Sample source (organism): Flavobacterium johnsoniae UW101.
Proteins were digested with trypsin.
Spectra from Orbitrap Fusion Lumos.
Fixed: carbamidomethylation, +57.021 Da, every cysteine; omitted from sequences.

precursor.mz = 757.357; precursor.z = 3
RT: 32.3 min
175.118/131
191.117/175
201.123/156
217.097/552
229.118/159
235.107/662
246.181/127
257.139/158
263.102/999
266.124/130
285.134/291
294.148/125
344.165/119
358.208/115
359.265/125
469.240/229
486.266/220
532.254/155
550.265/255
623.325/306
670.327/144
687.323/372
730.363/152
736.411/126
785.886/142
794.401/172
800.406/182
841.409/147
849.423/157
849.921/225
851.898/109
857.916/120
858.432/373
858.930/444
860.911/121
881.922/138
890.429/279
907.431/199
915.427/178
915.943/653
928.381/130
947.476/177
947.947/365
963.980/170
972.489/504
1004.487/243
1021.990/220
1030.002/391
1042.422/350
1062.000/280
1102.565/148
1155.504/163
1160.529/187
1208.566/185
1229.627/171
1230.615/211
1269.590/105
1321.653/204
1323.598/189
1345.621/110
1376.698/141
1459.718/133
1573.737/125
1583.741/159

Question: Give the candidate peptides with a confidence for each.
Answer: FDLDQQQREYFLHQQM[+15.9949]K, probability 99%

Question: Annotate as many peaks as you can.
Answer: 263.102: b2, 235.107: a2, 915.943: y14-CH4SO 2+, 972.489: y15-CH4SO 2+, 858.930: y13-CH4SO 2+ isotope, 1030.002: y16-CH4SO 2+, 858.432: y13-CH4SO 2+, 687.323: y5, 947.947: y14 2+, 623.325: y5-CH4SO, 1062.000: y16 2+, 890.429: y13 2+, 550.265: y4, 1004.487: y15 2+, 486.266: y4-CH4SO, 1323.598: b10, 1160.529: b9, 800.406: y6, 947.476: y7, 1583.741: b12, 532.254: y4-H2O, 881.922: y13-NH3 2+, 736.411: y6-CH4SO, 294.148: y2, 860.911: b13 2+, 344.165: y5 2+, 358.208: y3-CH4SO, 851.898: b13-H2O 2+

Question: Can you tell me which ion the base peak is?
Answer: m/z 263.102 is identified as b2, representing the first 2 residues (FD), charge 1+.

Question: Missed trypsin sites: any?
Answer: Yes; the enzyme missed 1, after R8.

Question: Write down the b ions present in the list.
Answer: b2, b9, b10, b12 and b13.